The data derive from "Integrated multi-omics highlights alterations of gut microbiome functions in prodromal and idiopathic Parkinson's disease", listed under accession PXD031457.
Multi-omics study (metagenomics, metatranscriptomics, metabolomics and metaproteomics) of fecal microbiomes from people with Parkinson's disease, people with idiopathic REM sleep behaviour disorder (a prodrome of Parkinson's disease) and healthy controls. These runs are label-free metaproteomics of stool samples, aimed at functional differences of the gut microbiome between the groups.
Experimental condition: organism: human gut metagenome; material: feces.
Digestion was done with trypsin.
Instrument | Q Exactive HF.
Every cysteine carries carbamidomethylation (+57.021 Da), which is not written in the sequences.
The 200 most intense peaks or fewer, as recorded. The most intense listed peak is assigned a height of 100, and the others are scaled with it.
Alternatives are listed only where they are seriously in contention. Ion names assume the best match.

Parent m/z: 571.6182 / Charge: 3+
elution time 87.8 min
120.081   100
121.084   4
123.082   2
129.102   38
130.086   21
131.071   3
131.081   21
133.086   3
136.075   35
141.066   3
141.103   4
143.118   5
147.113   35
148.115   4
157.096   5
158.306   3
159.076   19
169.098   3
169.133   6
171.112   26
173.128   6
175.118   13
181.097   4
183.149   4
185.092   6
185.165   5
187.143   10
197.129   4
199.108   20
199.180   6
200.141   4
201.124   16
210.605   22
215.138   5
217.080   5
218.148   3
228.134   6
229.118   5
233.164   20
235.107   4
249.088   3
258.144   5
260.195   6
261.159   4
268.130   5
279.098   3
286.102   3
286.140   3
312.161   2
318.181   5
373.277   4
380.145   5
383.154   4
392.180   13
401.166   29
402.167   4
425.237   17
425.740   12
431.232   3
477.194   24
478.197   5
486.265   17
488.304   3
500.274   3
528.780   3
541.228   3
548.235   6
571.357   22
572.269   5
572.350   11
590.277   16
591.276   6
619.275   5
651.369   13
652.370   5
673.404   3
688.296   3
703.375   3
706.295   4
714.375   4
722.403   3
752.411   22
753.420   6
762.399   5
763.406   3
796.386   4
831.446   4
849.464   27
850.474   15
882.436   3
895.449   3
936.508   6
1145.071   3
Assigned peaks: 147.113 is y1; 260.195 is y2; 373.277 is y3; 187.143 is y3++; 488.304 is y4; 651.369 is y5; 752.411 is y6; 849.464 is y7; 425.237 is y7++; 936.508 is y8; 159.076 is b2; 706.295 is b7; 129.102 is y1-H2O; 130.086 is y1-NH3; 831.446 is y7-H2O; 141.066 is b2-H2O; 541.228 is b6-H2O; 688.296 is b7-H2O; 131.081 is a2; 228.134 is a3; 157.096 is internal SP-CO; 171.112 is internal PT-CO; 181.097 is internal PT-H2O; 185.092 is internal SP; 199.108 is internal PT; 201.124 is internal DL-CO; 229.118 is internal DL; 268.130 is internal SPT-H2O; 279.098 is internal YD; 286.140 is internal SPT; 380.145 is internal TYD; 392.180 is internal YDL; 401.166 is internal PTSD; 477.194 is internal PTYD; 548.235 is internal PTSDF; 590.277 is internal PTYDL; 619.275 is internal PTSDFA; 120.081 is immonium F; 136.075 is immonium Y; 121.084 is immonium F isotope; 148.115 is y1 isotope; 402.167 is internal PTSD isotope; 425.740 is y7++ isotope; 478.197 is internal PTYD isotope; 591.276 is internal PTYDL isotope; 652.370 is y5 isotope; 753.420 is y6 isotope; 850.474 is y7 isotope
Possible identities:
- ASPTSDFASPTYDLIK	0.99
Modified residues: none
Theoretical neutral mass: 1711.8305 Da
Precursor error: +1.3 ppm
Share of listed intensity explained: 72%
Bonds covered: 10 of 15
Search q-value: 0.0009
Stretches of unproven order: A1-S2, P3-F7